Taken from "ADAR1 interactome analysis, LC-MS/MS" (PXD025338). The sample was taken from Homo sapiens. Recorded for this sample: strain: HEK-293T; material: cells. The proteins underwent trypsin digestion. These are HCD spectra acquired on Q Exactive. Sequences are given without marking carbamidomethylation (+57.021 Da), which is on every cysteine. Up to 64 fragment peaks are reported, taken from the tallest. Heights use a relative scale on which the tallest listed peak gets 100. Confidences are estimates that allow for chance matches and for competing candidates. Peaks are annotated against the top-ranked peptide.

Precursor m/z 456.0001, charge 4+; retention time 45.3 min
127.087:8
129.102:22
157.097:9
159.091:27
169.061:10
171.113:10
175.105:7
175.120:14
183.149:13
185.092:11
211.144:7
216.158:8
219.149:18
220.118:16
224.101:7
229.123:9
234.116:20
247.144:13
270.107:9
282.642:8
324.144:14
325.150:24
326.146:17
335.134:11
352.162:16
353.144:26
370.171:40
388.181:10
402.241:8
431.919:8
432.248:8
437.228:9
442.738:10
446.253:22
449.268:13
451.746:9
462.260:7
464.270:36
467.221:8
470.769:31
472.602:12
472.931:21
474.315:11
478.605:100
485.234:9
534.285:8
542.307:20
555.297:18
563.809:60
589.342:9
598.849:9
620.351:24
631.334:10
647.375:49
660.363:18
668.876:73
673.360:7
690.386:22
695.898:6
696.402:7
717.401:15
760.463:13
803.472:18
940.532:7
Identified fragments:
ion	m/z
y1	175.12
y3	474.32
y4	589.34
y5	690.39
y6	803.47
y6²⁺	402.24
y7	940.53
y7²⁺	470.77
y8²⁺	563.81
y9²⁺	620.35
y10²⁺	668.88
y10³⁺	446.25
y11²⁺	717.40
y11³⁺	478.61
b4	388.18
b5	485.23
y5-NH3	673.36
y7-NH3²⁺	462.26
y8-NH3²⁺	555.30
y10-NH3²⁺	660.36
b2-NH3	169.06
b3-NH3	270.11
b4-H2O	370.17
b5-H2O	467.22
precursor-NH3⁴⁺	451.75
internal PI-CO	183.15
internal PI	211.14
internal WH	324.14
internal IWH	437.23
internal PIWH	534.29
internal PPIWH	631.33
Imm-W	159.09
Possible identities:
* QGTTPPIWHLTDK(carb)KR [55%]
* QGTTPPIWHLTDKK(carb)R [35%]
These differ only in where the modification sits.
Taxon: Homo sapiens; Neutral mass: 1819.971 Da